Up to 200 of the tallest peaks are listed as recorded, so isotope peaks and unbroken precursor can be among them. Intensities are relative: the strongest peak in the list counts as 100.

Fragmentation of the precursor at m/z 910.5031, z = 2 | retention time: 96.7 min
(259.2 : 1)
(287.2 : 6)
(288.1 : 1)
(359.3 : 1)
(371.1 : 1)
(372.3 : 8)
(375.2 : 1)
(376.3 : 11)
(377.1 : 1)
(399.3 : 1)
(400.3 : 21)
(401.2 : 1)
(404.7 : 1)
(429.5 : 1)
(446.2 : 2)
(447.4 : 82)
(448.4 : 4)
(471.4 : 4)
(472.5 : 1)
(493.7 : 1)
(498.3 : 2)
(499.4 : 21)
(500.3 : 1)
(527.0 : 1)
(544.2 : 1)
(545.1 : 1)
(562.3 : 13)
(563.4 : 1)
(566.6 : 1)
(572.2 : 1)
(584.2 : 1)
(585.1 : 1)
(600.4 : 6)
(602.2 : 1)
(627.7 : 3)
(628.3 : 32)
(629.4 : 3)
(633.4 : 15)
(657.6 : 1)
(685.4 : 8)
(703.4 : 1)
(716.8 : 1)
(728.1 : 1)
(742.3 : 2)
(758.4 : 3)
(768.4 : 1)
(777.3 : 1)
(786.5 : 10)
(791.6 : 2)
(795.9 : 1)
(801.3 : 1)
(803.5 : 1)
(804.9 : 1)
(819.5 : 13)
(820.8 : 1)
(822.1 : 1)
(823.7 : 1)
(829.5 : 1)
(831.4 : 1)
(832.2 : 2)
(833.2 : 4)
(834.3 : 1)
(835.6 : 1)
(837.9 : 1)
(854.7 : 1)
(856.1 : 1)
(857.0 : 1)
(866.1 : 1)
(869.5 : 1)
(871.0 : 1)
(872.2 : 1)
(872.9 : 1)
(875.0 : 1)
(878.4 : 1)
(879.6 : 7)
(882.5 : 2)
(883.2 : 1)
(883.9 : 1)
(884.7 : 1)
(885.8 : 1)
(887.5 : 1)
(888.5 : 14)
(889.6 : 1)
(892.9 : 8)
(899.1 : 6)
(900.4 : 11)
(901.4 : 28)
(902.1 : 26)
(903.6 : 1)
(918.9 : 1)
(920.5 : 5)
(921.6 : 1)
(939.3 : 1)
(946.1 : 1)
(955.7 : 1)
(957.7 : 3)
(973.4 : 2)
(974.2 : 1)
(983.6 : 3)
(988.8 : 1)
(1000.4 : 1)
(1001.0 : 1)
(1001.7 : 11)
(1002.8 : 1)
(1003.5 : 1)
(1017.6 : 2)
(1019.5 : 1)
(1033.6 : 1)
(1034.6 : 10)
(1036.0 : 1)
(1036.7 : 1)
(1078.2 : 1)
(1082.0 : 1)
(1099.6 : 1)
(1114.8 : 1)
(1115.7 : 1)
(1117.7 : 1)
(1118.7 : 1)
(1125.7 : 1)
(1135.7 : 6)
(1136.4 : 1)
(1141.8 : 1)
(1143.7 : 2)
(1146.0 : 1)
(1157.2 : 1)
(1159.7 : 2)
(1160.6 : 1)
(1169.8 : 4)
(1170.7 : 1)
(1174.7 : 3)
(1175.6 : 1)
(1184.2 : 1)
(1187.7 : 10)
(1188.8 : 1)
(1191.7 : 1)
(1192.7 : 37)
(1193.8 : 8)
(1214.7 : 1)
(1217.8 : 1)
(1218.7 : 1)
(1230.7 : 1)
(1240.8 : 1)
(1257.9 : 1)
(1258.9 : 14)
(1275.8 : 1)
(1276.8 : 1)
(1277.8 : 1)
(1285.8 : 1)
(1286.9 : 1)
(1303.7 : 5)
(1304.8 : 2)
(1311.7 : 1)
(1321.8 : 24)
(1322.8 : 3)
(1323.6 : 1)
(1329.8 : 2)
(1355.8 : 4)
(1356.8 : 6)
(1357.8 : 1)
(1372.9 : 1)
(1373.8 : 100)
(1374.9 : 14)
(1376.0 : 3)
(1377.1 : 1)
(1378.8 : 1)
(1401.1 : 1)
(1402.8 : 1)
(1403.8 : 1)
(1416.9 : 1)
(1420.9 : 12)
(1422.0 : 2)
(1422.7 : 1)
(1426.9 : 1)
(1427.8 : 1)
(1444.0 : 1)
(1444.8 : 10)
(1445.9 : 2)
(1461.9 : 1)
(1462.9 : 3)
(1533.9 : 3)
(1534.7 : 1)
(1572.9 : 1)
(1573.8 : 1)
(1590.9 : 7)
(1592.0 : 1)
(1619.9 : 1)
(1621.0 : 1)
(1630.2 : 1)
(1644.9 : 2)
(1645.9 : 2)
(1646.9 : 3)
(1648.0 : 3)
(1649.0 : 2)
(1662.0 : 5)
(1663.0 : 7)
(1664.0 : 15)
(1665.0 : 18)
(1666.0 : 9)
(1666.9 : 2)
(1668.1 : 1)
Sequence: (+229.16)-GLVEGTNTWADAK(+229.16) 0.99
Modified residues: a TMT 6/10/11-plex tag on the N-terminus and a TMT 6/10/11-plex tag on K13; Calculated monoisotopic mass: 1818.9882 Da; Bond coverage: 12 of 12; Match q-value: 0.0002; Organism: Paratrimastix pyriformis; Measured neutral mass: 1818.992 Da
Fragment assignments:
b1 287.2
a2 372.3
y1 376.3
b2 400.3
b2 13C 401.2
y2 447.4
y2 13C 448.4
a3 471.4
b3 499.4
b3 13C 500.3
y3 562.3
y3 13C 563.4
a4 600.4
b4 628.3
b4 13C 629.4
y4 633.4
b5 685.4
b6 786.5
y5 819.5
b7 900.4
parent-18^2 901.4
y6 920.5
y6 13C 921.6
b8-18 983.6
b8 1001.7
b8 13C 1002.8
y7-17 1017.6
y7 1034.6
y8 1135.7
a9 1159.7
b9-18 1169.8
b9-18 13C 1170.7
y9-18 1174.7
y9-18 13C 1175.6
b9 1187.7
b9 13C 1188.8
y9 1192.7
y9 13C 1193.8
b10 1258.9
y10-18 1303.7
y10-18 13C 1304.8
y10 1321.8
y10 13C 1322.8
b11-18 1355.8
b11-17 1356.8
b11-17 13C 1357.8
b11 1373.8
b11 13C 1374.9
y11 1420.9
y11 13C 1422.0
b12 1444.8
b12 13C 1445.9
y12 1533.9
y12 13C 1534.7

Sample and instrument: The sample originates from Paratrimastix pyriformis. Recorded for this sample: material: cells; tmt channels: differential centrifugation subcellular fractions (LOPIT). Digested with trypsin. Instrument: Orbitrap Fusion; fragmentation: CID. Low-resolution MS/MS; allow 0.5 m/z on fragment masses.